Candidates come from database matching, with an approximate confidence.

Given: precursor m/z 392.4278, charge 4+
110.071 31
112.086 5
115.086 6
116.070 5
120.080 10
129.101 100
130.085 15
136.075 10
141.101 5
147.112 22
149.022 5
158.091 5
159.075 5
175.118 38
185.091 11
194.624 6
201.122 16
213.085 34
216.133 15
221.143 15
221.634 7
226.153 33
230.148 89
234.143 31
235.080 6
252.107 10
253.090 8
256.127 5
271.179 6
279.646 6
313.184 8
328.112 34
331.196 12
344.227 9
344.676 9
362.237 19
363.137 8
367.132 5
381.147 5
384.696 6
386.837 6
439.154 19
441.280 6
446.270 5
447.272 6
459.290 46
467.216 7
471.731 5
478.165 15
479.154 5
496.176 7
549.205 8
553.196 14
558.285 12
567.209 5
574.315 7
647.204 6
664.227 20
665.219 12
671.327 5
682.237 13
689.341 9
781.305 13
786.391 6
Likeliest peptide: VENHDADPDDPKSK
ID confidence: confident
PTMs: none; Chemical formula: C64H99N19O27; Monoisotopic mass: 1565.6958 Da; Precursor error: -8.7 ppm; Explained intensity: 59%; Bond coverage: 7 of 13; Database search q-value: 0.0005; Protein match: Rhamnogalacturonan lyase domain-containing protein (NITMOv2_3655, A0A0K2GHF5); Location: 129-142; Protein's organism: Nitrospira moscoviensis; Measured neutral mass: 1565.682 Da; Order not fixed by the main ion series: V1-D7
Labelled peaks:
110.071 31 immonium H
112.086 5 unassigned
115.086 6 unassigned
116.070 5 unassigned
120.080 10 unassigned
129.101 100 y1-H2O
130.085 15 y1-NH3
136.075 10 unassigned
141.101 5 unassigned
147.112 22 y1
149.022 5 unassigned
158.091 5 unassigned
159.075 5 unassigned
175.118 38 unassigned
185.091 11 unassigned
194.624 6 unassigned
201.122 16 a2
213.085 34 unassigned
216.133 15 y2-H2O
221.143 15 y4-H2O^2+
221.634 7 y4-NH3^2+
226.153 33 unassigned
230.148 89 y4^2+
234.143 31 y2
235.080 6 unassigned
252.107 10 unassigned
253.090 8 unassigned
256.127 5 unassigned
271.179 6 unassigned
279.646 6 unassigned
313.184 8 int. PKS
328.112 34 int. DPD
331.196 12 unassigned
344.227 9 y3-H2O
344.676 9 unassigned
362.237 19 y3
363.137 8 int. ENH-H2O
367.132 5 int. NHD
381.147 5 int. ENH
384.696 6 y7-H2O^2+
386.837 6 unassigned
439.154 19 int. HDAD
441.280 6 y4-H2O
446.270 5 unassigned
447.272 6 unassigned
459.290 46 y4
467.216 7 unassigned
471.731 5 unassigned
478.165 15 unassigned
479.154 5 unassigned
496.176 7 int. ENHD
549.205 8 unassigned
553.196 14 unassigned
558.285 12 unassigned
567.209 5 unassigned
574.315 7 y5
647.204 6 unassigned
664.227 20 unassigned
665.219 12 unassigned
671.327 5 y6-H2O
682.237 13 unassigned
689.341 9 y6
781.305 13 b7
786.391 6 y7

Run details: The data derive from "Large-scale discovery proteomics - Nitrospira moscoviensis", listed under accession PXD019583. Organism(s): Nitrospira moscoviensis. Protein digestion was performed with trypsin. MS/MS acquired on Q Exactive.